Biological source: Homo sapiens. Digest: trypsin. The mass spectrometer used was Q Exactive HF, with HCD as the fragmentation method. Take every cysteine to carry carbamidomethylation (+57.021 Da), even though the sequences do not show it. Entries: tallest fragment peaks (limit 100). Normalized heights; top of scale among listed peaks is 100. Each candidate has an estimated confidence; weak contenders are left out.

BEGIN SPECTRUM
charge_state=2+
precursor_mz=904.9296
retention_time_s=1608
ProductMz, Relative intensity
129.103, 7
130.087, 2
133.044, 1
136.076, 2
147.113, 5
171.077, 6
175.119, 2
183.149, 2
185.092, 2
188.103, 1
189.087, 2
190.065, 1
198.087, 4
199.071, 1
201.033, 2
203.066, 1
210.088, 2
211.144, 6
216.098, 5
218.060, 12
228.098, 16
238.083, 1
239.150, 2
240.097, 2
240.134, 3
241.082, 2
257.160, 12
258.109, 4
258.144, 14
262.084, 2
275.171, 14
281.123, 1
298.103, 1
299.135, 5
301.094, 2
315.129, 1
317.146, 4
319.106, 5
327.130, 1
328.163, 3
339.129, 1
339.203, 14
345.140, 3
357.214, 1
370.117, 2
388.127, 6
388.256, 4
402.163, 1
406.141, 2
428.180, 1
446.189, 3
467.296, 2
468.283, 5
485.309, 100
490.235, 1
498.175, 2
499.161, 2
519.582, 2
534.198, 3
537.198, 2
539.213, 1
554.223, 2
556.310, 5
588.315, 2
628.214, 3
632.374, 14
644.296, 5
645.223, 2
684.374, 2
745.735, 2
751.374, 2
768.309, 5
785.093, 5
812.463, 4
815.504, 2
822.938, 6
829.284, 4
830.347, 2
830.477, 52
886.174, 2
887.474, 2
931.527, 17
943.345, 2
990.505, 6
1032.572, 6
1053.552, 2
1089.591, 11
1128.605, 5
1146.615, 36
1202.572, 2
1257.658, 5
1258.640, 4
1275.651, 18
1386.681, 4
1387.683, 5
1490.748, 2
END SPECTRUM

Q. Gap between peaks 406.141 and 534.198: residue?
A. Observed 128.057, residue mass 128.059, matched to glutamine (Q).

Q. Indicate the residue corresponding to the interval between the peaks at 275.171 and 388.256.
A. Between the peaks lies a gap of 113.085, matching leucine or isoleucine (L/I), for which the residue mass is 113.084.

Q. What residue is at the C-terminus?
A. K, lysine.

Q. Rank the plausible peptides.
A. GCTSQEGGTTPTFPIQK (0.99)

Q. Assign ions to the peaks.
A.
mz,ion
129.103,y1-H2O
130.087,y1-NH3
133.044,imm C(cam)
147.113,y1
171.077,internal TS-H2O
183.149,internal PI-CO
188.103,internal SQ-CO
189.087,internal TS
190.065,a2
198.087,internal SQ-H2O
211.144,internal PI
216.098,internal SQ
218.060,b2
240.097,internal QE-H2O
257.160,y2-H2O
258.109,internal QE
258.144,y2-NH3
262.084,internal CT
275.171,y2
299.135,internal TSQ-H2O
301.094,b3-H2O
315.129,internal QEG
317.146,internal TSQ
319.106,b3
327.130,internal SQE-H2O
339.203,internal PIQ
345.140,internal SQE
388.127,b4-H2O
388.256,y3
402.163,internal SQEG
406.141,b4
446.189,internal TSQE
467.296,y4-H2O
468.283,y4-NH3
485.309,y4
534.198,b5
556.310,internal PTFPI
632.374,y5
645.223,b6-H2O
684.374,internal PTFPIQ
812.463,y7-H2O
830.477,y7
931.527,y8
1032.572,y9
1089.591,y10
1128.605,y11-H2O
1146.615,y11
1257.658,y12-H2O
1258.640,y12-NH3
1275.651,y12
1386.681,y13-NH3
1387.683,y13-NH3 iso1
1490.748,y14

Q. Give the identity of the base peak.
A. The ion at m/z 485.309 is y4, corresponding to the last 4 residues (PIQK), charge 1+.

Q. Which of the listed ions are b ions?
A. b2, b3, b4 and b5.

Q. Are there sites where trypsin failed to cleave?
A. Zero missed sites.